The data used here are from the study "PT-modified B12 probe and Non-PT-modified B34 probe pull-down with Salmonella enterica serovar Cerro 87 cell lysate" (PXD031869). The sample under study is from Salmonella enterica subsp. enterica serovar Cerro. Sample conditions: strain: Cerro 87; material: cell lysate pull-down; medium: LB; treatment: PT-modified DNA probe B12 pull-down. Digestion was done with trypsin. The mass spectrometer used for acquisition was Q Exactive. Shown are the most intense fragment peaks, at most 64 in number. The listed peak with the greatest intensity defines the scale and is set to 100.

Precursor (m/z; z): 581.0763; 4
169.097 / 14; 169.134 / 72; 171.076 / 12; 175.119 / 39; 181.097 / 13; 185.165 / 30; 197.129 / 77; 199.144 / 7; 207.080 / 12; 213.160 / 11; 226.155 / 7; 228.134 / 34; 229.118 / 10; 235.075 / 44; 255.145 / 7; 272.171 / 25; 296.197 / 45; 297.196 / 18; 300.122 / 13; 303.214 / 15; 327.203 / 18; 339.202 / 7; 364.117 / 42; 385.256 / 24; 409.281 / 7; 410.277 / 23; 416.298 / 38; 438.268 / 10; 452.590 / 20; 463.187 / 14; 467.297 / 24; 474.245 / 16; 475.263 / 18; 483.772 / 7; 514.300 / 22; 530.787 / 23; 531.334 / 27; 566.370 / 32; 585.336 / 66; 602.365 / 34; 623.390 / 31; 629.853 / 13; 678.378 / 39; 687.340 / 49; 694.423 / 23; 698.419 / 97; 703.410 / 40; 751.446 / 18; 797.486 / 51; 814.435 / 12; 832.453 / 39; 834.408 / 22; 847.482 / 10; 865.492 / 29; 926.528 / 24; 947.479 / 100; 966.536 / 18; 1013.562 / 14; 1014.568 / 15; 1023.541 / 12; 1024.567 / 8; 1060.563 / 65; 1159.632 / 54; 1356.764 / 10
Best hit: KPAIGVGAGNTPVVIDETADIKR
Probability correct: 99%
Mods: none | Elemental formula: C101H173N29O33 | Theoretical neutral mass: 2320.2751 Da | Precursor mass error: +0.4 ppm | Intensity explained: 66% | Backbone bonds with an ion: 20 of 22 | Observed mass: 2320.276 Da | Order not fixed by the main ion series: K1-P2, A19-D20
What each peak is:
169.097 / 14 <PA internal>; 169.134 / 72 <?>; 171.076 / 12 <?>; 175.119 / 39 <y1>; 181.097 / 13 <?>; 185.165 / 30 <VI-28 internal>; 197.129 / 77 <b4-17^2>; 199.144 / 7 <VV internal>; 207.080 / 12 <?>; 213.160 / 11 <VI internal>; 226.155 / 7 <b2>; 228.134 / 34 <VGA internal>; 229.118 / 10 <ID internal>; 235.075 / 44 <?>; 255.145 / 7 <?>; 272.171 / 25 <?>; 296.197 / 45 <PVV internal>; 297.196 / 18 <b3>; 300.122 / 13 <?>; 303.214 / 15 <y2>; 327.203 / 18 <IGVG internal>; 339.202 / 7 <b8-17^2>; 364.117 / 42 <?>; 385.256 / 24 <?>; 409.281 / 7 <PVVI internal>; 410.277 / 23 <b4>; 416.298 / 38 <y3>; 438.268 / 10 <PAIGV internal>; 452.590 / 20 <y12^3>; 463.187 / 14 <?>; 467.297 / 24 <b5>; 474.245 / 16 <y8^2>; 475.263 / 18 <b11-17^2>; 483.772 / 7 <b11^2>; 514.300 / 22 <y4-17>; 530.787 / 23 <y9^2>; 531.334 / 27 <?>; 566.370 / 32 <b6>; 585.336 / 66 <y5-17>; 602.365 / 34 <y5>; 623.390 / 31 <b7>; 629.853 / 13 <y11^2>; 678.378 / 39 <y12^2>; 687.340 / 49 <?>; 694.423 / 23 <b8>; 698.419 / 97 <?>; 703.410 / 40 <y6>; 751.446 / 18 <b9>; 797.486 / 51 <?>; 814.435 / 12 <y15^2>; 832.453 / 39 <y7>; 834.408 / 22 <?>; 847.482 / 10 <b10-18>; 865.492 / 29 <b10>; 926.528 / 24 <?>; 947.479 / 100 <y8>; 966.536 / 18 <b11>; 1013.562 / 14 <?>; 1014.568 / 15 <?>; 1023.541 / 12 <?>; 1024.567 / 8 <?>; 1060.563 / 65 <y9>; 1159.632 / 54 <y10>; 1356.764 / 10 <?>